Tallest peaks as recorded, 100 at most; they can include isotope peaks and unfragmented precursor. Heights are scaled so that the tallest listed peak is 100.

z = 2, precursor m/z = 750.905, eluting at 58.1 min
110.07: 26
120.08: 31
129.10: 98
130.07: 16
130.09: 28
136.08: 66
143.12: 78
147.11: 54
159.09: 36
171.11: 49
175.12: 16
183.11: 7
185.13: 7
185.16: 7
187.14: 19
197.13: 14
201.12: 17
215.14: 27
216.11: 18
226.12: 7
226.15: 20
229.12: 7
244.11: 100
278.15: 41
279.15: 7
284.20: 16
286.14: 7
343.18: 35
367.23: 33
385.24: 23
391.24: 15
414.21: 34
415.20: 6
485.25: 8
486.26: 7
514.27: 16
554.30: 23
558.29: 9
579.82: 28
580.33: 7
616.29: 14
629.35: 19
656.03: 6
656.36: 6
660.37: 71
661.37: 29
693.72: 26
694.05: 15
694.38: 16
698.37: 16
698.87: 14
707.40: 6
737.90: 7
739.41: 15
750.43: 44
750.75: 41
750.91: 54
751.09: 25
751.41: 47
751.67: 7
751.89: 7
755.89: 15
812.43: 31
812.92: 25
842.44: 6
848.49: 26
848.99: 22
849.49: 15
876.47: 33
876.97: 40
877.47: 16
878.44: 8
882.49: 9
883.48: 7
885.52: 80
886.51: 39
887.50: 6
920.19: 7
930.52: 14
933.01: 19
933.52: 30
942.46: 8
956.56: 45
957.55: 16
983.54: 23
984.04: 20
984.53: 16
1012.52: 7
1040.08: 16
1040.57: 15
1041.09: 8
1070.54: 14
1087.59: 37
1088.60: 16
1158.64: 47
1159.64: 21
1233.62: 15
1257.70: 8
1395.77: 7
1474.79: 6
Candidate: GWVAMAPKPGPYVK
Conf.: 0.99
Runners-up: n/a
Formula: C72H109N17O16S
Share of listed intensity explained: 44%
From protein: Adenylyl cyclase-associated protein 1 (CAP1, Q01518)
Observed mass: 1499.795 Da
Residues whose order the peaks leave open: G1-W2, P7-K8, P9-V13
Matched peaks:
129.10 y1-H2O
130.09 y1-NH3
136.08 Imm-Y
147.11 y1
159.09 Imm-W
216.11 a2
244.11 b2
343.18 b3
414.21 b4
415.20 int. PGPY
514.27 int. PGPYV
579.82 y11²⁺
580.33 y11²⁺+i
616.29 b6
629.35 y12²⁺
660.37 y6
661.37 y6+i
750.91 precursor²⁺
751.41 precursor²⁺+i
885.52 y8
956.56 y9
957.55 y9+i
1087.59 y10
1088.60 y10+i
1158.64 y11
1159.64 y11+i
1257.70 y12

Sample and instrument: The sample was obtained from Homo sapiens. The technique used to fragment the peptides was HCD.